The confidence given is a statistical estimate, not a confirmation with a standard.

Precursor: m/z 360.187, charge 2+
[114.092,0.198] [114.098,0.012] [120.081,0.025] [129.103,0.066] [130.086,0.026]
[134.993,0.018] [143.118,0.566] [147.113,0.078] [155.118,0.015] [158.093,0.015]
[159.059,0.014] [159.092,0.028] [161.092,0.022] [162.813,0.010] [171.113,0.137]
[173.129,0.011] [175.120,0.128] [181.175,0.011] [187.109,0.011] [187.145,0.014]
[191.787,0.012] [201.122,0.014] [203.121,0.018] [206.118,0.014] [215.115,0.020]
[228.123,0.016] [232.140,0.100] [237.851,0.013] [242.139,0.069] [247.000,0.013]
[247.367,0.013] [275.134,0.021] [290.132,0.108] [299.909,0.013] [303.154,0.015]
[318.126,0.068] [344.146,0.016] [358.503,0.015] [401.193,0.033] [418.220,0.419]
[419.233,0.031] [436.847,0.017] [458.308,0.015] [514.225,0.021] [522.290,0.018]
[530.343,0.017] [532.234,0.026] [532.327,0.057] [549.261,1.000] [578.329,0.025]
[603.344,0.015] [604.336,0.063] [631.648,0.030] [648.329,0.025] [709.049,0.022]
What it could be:
1) AVMWGR, probability 0.99
Modified residues: none; Formula: C32H50N10O7S; Calculated mass: 718.3585 Da; Explained intensity: 71%; Backbone bonds with an ion: 5 of 5; Precursor neutral mass: 718.359 Da
Identified fragments:
549.26	y4
143.12	a2
418.22	y3
171.11	b2
175.12	y1
290.13	int MW-CO
232.14	y2
318.13	int MW
401.19	y3-NH3
159.09	Imm-W
532.23	y4-NH3
648.33	y5
275.13	y4++
215.12	y2-NH3
158.09	y1-NH3

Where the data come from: Sample source (organism): Homo sapiens. Protease for the digest: trypsin. The technique used to fragment the peptides was HCD.